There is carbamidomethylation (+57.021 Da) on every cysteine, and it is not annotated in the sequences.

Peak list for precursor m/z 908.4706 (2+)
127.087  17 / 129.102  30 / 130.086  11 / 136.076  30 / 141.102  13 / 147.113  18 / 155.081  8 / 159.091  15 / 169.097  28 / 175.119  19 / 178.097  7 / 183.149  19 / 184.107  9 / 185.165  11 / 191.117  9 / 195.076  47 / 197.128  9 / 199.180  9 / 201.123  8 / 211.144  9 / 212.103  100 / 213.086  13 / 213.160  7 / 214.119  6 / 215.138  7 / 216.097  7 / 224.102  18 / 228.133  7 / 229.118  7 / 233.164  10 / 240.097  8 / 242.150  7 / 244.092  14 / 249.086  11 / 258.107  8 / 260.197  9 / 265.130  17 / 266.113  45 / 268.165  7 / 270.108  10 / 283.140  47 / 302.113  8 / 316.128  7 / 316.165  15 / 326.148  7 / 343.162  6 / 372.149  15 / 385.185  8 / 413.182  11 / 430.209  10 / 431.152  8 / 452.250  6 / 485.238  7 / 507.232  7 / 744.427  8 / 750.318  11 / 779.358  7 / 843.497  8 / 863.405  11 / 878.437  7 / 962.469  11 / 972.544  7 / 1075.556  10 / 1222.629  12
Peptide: NPAFLDWEVNEQLLK
Match confidence: very high
Lower-ranked matches: none close
Calculated mass: 1814.9203 Da
Share of listed intensity explained: 62%
Bonds covered: 8 of 14
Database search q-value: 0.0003
Labelled peaks:
127.087  17 [unknown] / 129.102  30 [y1-H2O] / 130.086  11 [y1-NH3] / 136.076  30 [unknown] / 141.102  13 [internal-PA-CO] / 147.113  18 [y1] / 155.081  8 [unknown] / 159.091  15 [immonium W] / 169.097  28 [internal-PA] / 175.119  19 [unknown] / 178.097  7 [unknown] / 183.149  19 [unknown] / 184.107  9 [a2] / 185.165  11 [unknown] / 191.117  9 [unknown] / 195.076  47 [b2-NH3] / 197.128  9 [unknown] / 199.180  9 [unknown] / 201.123  8 [internal-LD-CO] / 211.144  9 [unknown] / 212.103  100 [b2] / 213.086  13 [unknown] / 213.160  7 [unknown] / 214.119  6 [internal-VN] / 215.138  7 [unknown] / 216.097  7 [internal-NE-CO] / 224.102  18 [unknown] / 228.133  7 [unknown] / 229.118  7 [internal-LD] / 233.164  10 [unknown] / 240.097  8 [internal-EQ-H2O] / 242.150  7 [internal-QL] / 244.092  14 [internal-NE] / 249.086  11 [unknown] / 258.107  8 [internal-EQ] / 260.197  9 [y2] / 265.130  17 [b3-H2O] / 266.113  45 [b3-NH3] / 268.165  7 [unknown] / 270.108  10 [unknown] / 283.140  47 [b3] / 302.113  8 [internal-DW] / 316.128  7 [internal-WE] / 316.165  15 [internal-PAF] / 326.148  7 [unknown] / 343.162  6 [internal-EVN] / 372.149  15 [internal-NEQ] / 385.185  8 [unknown] / 413.182  11 [b4-NH3] / 430.209  10 [b4] / 431.152  8 [unknown] / 452.250  6 [unknown] / 485.238  7 [internal-NEQL] / 507.232  7 [unknown] / 744.427  8 [y6] / 750.318  11 [unknown] / 779.358  7 [unknown] / 843.497  8 [y7] / 863.405  11 [unknown] / 878.437  7 [unknown] / 962.469  11 [unknown] / 972.544  7 [y8] / 1075.556  10 [unknown] / 1222.629  12 [unknown]

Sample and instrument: The proteins had been digested by trypsin. The fragments were produced by HCD.